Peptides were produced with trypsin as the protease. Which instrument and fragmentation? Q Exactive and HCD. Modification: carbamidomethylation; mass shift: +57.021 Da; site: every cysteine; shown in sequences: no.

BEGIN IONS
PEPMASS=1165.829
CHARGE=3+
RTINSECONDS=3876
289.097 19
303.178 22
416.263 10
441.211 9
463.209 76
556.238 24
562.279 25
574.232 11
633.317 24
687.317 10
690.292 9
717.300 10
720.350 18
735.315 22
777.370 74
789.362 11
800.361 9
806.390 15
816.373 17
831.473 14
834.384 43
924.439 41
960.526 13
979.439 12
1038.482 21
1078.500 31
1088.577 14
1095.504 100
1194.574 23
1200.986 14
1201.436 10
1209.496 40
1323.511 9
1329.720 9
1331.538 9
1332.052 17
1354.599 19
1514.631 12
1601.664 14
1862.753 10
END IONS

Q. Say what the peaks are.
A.
* 303.178 = y3 +AGR
* 463.209 = y4 +C
* 562.279 = y5 +V
* 633.317 = y6 +A
* 720.350 = y7 +S
* 777.370 = y8 +G
* 924.439 = y9 +F
* 1038.482 = y10 +N
* 1095.504 = y11 +G
* 1194.574 = y12 +V
* 1354.599 = y13 +C
* 1514.631 = y14 +C
* 1601.664 = y15 +S
* 1862.753 = y17 +CT
* 1209.496 = y23^2+
* 1331.538 = y25^2+ +PF
* 735.315 = b7
* 834.384 = b8 +V
* 1078.500 = b10 +PF
* 1200.986 = y23-NH3^2+
* 717.300 = b7-H2O
* 816.373 = b8-H2O
* 806.390 = a8
* 289.097 = int. CGA
* 441.211 = int. PGTNA
* 556.238 = int. PGTNAD

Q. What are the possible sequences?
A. FLGECGAVPFPGTNADCTSCCVGNFGSAVCAGR (prob. 0.99)